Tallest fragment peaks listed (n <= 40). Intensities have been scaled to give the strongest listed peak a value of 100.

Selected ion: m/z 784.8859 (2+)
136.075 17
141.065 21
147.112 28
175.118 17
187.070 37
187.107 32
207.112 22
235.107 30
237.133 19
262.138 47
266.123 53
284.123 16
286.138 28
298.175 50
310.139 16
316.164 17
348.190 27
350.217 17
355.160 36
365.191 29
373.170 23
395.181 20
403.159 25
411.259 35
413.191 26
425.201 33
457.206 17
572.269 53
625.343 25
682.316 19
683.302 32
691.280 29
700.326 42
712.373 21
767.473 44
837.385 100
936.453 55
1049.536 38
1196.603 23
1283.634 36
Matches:
1) ADVSFLVHQFYDK (prob. 99%)
Chemical formula: C74H105N17O21 | Calculated mass: 1567.7671 Da | Mass error: -6.3 ppm | Bond coverage: 11 of 12 | From protein: Globin (Fjoh_1581, A5FJK5) | Protein positions: 9-21
Marked peaks:
136.075 17 imm(Y)
141.065 21 n/a
147.112 28 y1+
175.118 17 n/a
187.070 37 b2+
187.107 32 int. VS
207.112 22 int. SF-CO
235.107 30 int. SF
237.133 19 int. VH
262.138 47 y2+
266.123 53 int. HQ
284.123 16 n/a
286.138 28 b3+
298.175 50 n/a
310.139 16 n/a
316.164 17 n/a
348.190 27 int. SFL
350.217 17 int. LVH
355.160 36 b4-H2O+
365.191 29 int. VHQ
373.170 23 b4+
395.181 20 n/a
403.159 25 n/a
411.259 35 n/a
413.191 26 int. HQF
425.201 33 y3+
457.206 17 n/a
572.269 53 y4+
625.343 25 n/a
682.316 19 y5-H2O+
683.302 32 y5-NH3+
691.280 29 n/a
700.326 42 y5+
712.373 21 n/a
767.473 44 n/a
837.385 100 y6+
936.453 55 y7+
1049.536 38 y8+
1196.603 23 y9+
1283.634 36 y10+

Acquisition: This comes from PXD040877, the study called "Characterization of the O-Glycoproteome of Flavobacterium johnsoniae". Organism(s): Flavobacterium johnsoniae UW101. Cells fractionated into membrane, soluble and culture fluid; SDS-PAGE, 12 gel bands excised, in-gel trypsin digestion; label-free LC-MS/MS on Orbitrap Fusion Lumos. Recorded for this sample: strain: UW101; material: soluble fraction; extract: SDS-PAGE gel bands, trypsin digest. Enzyme: trypsin. MS used: Orbitrap Fusion Lumos.